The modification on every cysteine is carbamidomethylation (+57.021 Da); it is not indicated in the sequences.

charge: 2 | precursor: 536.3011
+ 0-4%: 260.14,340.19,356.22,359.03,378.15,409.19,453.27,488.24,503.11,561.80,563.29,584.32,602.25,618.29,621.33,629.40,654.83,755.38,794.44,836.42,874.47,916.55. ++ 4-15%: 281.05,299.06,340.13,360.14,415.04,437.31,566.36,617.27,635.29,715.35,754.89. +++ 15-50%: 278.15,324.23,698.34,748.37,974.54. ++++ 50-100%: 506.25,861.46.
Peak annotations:
* 260.14 = y2-H2O
* 278.15 = y2
* 324.23 = b3
* 340.19 = LEP internal
* 356.22 = ILE internal
* 360.14 = PMM internal
* 409.19 = y3
* 437.31 = b4
* 453.27 = ILEP internal
* 488.24 = y4-H2O
* 506.25 = y4
* 566.36 = b5
* 635.29 = y5
* 748.37 = y6
* 794.44 = b7
* 861.46 = y7
* 974.54 = y8
Peptide candidates:
#1 PIILEPMMK [confident, 99%]
PTMs: none | Monoisotopic mass: 1070.5868 Da | Backbone bonds with an ion: 7 of 8 | Protein: Elongation factor G 1 (fusA1, Q1D9P5) | Protein positions: 600-608 | Protein's organism: Myxococcus xanthus | Precursor neutral mass: 1070.588 Da

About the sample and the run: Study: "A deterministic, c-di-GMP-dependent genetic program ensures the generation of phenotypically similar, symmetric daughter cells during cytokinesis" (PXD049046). Organism(s): Myxococcus xanthus. Sample conditions: material: cells; treatment: biotin 100 µM and cephalexin 35 µg/ml; time: 4 h; medium: 1% CTT liquid medium; extract: streptavidin enrichment of biotinylated proteins, on-bead tryptic digest. Digestion: trypsin. The peptide ions were fragmented by HCD; the mass spectrometer was Orbitrap Exploris 480.